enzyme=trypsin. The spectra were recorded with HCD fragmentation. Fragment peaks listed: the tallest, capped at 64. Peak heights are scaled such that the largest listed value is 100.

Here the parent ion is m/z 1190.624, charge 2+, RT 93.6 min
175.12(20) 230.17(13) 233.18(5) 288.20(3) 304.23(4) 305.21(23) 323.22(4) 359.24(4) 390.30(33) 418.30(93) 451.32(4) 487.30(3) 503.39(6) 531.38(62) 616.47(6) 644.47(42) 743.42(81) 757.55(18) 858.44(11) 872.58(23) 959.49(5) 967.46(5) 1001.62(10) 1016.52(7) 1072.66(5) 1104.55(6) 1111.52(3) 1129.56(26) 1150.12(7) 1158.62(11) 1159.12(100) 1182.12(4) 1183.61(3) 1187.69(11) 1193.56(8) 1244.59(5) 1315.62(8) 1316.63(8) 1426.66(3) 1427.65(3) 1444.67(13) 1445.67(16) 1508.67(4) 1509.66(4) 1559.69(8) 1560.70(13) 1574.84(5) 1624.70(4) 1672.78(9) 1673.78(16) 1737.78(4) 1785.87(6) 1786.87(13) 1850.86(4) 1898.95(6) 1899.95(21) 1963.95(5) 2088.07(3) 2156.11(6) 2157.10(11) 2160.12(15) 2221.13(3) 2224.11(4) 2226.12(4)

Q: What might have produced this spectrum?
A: [TMTpro]-IIILDEADSM[Oxidation]TDGAQQALR - almost certain

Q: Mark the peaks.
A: {"175.12": "y1", "288.20": "y2", "359.24": "y3", "487.30": "y4", "743.42": "y7", "858.44": "y8", "959.49": "y9", "1193.56": "y11", "1508.67": "y14", "418.30": "b1", "531.38": "b2", "644.47": "b3", "757.55": "b4", "872.58": "b5", "1001.62": "b6", "1072.66": "b7", "1187.69": "b8", "1129.56": "y11-CH4SO", "1244.59": "y12-CH4SO", "1315.62": "y13-CH4SO", "1444.67": "y14-CH4SO", "1559.69": "y15-CH4SO", "1672.78": "y16-CH4SO", "1785.87": "y17-CH4SO", "1898.95": "y18-CH4SO", "390.30": "a1", "503.39": "a2", "616.47": "a3", "1158.62": "prec-CH4SO++", "1182.12": "prec-NH3++", "305.21": "cleaved tag", "1316.63": "y13-CH4SO iso1", "1445.67": "y14-CH4SO iso1", "1509.66": "y14 iso1", "1560.70": "y15-CH4SO iso1", "1673.78": "y16-CH4SO iso1"}

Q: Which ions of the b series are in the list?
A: b1, b2, b3, b4, b5, b6, b7 and b8.

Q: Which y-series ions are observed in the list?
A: y1, y2, y3, y4, y7, y8, y9, y11 and y14.

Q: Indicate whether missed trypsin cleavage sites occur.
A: Zero missed sites.